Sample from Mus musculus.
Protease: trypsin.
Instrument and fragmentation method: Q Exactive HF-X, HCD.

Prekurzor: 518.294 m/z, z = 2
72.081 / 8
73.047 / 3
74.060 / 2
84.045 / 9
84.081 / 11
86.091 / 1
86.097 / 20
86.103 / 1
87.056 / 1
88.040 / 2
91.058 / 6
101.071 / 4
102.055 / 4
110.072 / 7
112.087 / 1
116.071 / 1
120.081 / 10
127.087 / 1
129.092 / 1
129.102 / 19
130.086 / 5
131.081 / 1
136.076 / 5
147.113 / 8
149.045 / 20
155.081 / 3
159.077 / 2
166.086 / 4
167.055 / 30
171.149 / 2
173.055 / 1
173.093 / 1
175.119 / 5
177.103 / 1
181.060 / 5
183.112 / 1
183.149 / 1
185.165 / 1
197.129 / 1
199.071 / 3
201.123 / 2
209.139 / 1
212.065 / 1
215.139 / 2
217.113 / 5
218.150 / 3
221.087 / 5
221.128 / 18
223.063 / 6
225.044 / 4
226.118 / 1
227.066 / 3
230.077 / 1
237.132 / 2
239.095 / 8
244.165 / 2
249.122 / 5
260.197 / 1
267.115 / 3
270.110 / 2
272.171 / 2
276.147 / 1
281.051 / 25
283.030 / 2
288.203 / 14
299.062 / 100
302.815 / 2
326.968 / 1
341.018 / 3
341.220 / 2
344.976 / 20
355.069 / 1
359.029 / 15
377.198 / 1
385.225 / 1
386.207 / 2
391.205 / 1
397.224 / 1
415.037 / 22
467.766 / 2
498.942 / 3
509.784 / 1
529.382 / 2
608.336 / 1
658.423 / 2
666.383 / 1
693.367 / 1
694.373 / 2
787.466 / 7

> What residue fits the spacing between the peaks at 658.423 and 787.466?
Difference 129.043, in line with glutamate (E) (residue mass 129.043).

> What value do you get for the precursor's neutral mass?
By the relation M = (m/z − 1.00728) × 2, M is 1034.573 Da.

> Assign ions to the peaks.
147.113 = y1 +K | 260.197 = y2 +L | 529.382 = y4 +LR | 658.423 = y5 +E | 787.466 = y6 +E | 467.766 = y7²⁺ +F | 249.122 = b2 +TF | 129.102 = y1-H2O | 130.086 = y1-NH3 | 74.060 = a1 | 221.128 = a2 | 509.784 = p-NH3²⁺ | 84.045 = imm. E-H2O | 84.081 = imm. K-NH3 | 86.097 = imm. L/I | 102.055 = imm. E | 112.087 = imm. R-NH3 | 120.081 = imm. F

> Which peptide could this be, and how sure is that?
TFEELRLK, probability 99%

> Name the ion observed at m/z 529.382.
m/z 529.382, ion y4, the last 4 residues (LRLK), charge 1+.

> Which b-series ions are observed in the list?
b2.

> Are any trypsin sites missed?
Missed after R6; count 1.